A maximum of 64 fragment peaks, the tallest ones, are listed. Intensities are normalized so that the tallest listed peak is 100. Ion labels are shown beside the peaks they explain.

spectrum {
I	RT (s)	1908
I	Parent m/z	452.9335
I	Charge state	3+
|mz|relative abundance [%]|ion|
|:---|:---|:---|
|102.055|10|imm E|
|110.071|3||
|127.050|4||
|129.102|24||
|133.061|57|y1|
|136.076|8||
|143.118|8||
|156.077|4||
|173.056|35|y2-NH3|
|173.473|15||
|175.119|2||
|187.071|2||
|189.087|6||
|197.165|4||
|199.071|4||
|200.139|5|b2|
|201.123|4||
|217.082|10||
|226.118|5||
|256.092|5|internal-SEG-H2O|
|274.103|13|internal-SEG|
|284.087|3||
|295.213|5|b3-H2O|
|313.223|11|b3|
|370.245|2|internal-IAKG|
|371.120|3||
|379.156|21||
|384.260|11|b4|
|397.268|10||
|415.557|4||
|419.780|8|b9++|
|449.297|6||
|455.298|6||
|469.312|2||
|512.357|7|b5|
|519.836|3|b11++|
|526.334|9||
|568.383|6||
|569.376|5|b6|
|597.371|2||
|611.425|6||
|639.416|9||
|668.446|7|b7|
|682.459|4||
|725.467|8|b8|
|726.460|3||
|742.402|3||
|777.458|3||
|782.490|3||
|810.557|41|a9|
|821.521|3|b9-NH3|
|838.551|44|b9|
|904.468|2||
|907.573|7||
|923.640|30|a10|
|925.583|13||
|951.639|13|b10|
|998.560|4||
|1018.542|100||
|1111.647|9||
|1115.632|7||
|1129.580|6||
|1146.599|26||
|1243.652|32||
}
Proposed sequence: KAIAKGVGIISEGN
Assignment confidence: 99%
Modified residues: none
Chemical formula: C59H105N17O19
Monoisotopic mass: 1355.7773 Da
Precursor error: +1.0 ppm
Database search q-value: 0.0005
Measured neutral mass: 1355.779 Da
Order not shown by the fragments: K1-A2, E12-G13

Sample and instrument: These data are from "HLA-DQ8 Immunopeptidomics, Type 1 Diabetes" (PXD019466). Sampled organism(s): Homo sapiens. Cells lysed, HLA-DQ purified with anti-DQ antibody (SPV-L3), peptides eluted with acetic acid, RP-HPLC fractionated, concatenated fractions analysed by nanoLC on Orbitrap Fusion, data-dependent acquisition. These are peptides measured without any protease digest. The mass spectrometer used for acquisition was Orbitrap Fusion.